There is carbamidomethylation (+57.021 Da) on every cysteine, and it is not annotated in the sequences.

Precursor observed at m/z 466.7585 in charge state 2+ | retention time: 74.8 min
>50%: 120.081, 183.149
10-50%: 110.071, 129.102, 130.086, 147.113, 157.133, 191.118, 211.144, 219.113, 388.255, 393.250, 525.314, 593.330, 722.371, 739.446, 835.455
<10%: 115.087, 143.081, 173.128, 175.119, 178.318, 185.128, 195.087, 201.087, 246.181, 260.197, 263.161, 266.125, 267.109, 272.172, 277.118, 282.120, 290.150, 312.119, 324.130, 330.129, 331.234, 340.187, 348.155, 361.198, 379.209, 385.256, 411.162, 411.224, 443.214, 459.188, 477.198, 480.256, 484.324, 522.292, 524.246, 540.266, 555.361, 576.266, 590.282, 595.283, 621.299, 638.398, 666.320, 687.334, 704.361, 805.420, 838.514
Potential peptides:
1) PLEAEFVK, probability 0.99
Chemical formula: C44H69N9O13 | Calculated monoisotopic mass: 931.5015 Da | Error: +1.0 ppm | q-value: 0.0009 | Measured neutral mass: 931.502 Da | Stretches of unproven order: none
Ion assignments:
120.081  imm F
183.149  a2
722.371  y6
835.455  y7
129.102  y1-H2O
211.144  b2
147.113  y1
130.086  y1-NH3
593.330  y5
393.250  y3
340.187  b3
540.266  b5
246.181  y2
330.129  internal-EAE
704.361  y6-H2O
477.198  internal-EAEF
687.334  b6
348.155  internal-AEF
522.292  y4
411.224  b4
277.118  internal-EF
312.119  internal-EAE-H2O
443.214  internal-LEAE
201.087  internal-EA

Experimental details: Conditions of this sample: organism: Homo sapiens; method: Orbitrap Fusion Lumos, trypsin digest, EThcD. Proteolytic enzyme: trypsin. Fragmentation by HCD.